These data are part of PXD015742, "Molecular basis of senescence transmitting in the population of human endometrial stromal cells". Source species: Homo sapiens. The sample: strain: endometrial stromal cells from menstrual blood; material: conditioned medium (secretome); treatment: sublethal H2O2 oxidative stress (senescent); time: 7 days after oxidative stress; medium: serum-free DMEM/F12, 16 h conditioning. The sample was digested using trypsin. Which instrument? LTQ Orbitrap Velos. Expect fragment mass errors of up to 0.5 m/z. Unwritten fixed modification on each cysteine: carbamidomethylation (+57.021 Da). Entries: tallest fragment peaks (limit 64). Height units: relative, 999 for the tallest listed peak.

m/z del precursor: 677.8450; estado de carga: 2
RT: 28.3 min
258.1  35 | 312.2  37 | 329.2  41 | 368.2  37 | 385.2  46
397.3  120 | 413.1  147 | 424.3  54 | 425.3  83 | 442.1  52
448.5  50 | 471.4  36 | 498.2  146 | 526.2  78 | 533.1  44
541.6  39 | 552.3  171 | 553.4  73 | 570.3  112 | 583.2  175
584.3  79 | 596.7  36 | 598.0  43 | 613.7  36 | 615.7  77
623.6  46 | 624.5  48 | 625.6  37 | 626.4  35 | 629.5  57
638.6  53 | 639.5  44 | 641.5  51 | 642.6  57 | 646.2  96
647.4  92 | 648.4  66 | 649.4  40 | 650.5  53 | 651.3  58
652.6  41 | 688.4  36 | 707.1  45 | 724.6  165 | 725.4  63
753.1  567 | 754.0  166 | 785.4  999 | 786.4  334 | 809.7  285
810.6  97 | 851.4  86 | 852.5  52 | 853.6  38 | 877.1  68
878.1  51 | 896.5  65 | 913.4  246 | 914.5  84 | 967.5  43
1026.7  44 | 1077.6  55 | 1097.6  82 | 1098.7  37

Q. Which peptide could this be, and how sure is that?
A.
1. QEAIQPGCIGGPK (0.99)

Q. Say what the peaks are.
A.
- 785.4: y8
- 786.4: y8 M+1
- 913.4: y9
- 552.3: b5-18
- 570.3: b5
- 914.5: y9 M+1
- 425.3: b4-17
- 1097.6: y11
- 896.5: y9-17
- 424.3: b4-18
- 329.2: b3
- 312.2: b3-17
- 1098.7: y11 M+1
- 688.4: y7
- 471.4: y5
- 258.1: b2

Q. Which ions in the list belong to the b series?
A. b2, b3 and b5.